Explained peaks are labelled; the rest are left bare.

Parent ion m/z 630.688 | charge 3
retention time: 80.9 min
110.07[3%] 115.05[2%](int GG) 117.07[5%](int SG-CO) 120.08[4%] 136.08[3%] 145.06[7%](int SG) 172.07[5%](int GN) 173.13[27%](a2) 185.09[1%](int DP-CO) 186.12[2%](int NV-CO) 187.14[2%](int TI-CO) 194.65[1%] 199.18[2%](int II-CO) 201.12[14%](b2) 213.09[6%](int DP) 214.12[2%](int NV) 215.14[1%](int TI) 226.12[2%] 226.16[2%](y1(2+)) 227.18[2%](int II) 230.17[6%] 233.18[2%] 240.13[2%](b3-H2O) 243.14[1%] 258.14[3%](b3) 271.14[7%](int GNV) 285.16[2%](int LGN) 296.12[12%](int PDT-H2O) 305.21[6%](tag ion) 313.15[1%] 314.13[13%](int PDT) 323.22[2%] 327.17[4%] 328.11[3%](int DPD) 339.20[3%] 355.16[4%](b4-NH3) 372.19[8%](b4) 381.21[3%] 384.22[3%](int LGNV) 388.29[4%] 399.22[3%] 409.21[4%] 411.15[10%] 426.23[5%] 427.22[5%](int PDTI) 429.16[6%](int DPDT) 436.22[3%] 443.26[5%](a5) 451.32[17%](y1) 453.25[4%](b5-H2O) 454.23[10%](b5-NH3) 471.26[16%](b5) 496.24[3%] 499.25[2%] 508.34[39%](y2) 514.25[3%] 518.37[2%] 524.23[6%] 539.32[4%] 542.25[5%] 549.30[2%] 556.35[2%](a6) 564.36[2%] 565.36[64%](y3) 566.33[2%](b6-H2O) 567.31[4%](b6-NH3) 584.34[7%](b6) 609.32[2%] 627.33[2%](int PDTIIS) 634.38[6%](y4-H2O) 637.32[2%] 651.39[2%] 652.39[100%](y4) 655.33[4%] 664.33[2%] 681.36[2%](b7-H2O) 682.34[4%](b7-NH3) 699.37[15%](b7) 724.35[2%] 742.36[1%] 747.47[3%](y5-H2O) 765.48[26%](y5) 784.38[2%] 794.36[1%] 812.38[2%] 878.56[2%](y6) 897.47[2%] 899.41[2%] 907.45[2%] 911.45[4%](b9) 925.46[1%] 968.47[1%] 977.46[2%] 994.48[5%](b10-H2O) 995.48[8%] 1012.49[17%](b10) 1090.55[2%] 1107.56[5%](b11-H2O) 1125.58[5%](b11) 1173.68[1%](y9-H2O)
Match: SLGNVIDPDTIISGGK[TMTpro]
Certainty: 0.99
Matched intensity: 79%; Cleavages seen: 13 of 15; Protein: Isoleucine--tRNA ligase, mitochondrial (Iars2, A0A0G2K261); Protein's organism: Rattus norvegicus; Measured neutral mass: 1889.042 Da; Order not fixed by the main ion series: S1-L2, P8-D9

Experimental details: organism=Rattus norvegicus. Experimental condition: material: hippocampus; time: young adult (8 weeks old at start); tmt mix: ethanol gavage and water gavage rats; fraction: 22. Proteins were cut into peptides with trypsin. Run on Q Exactive HF.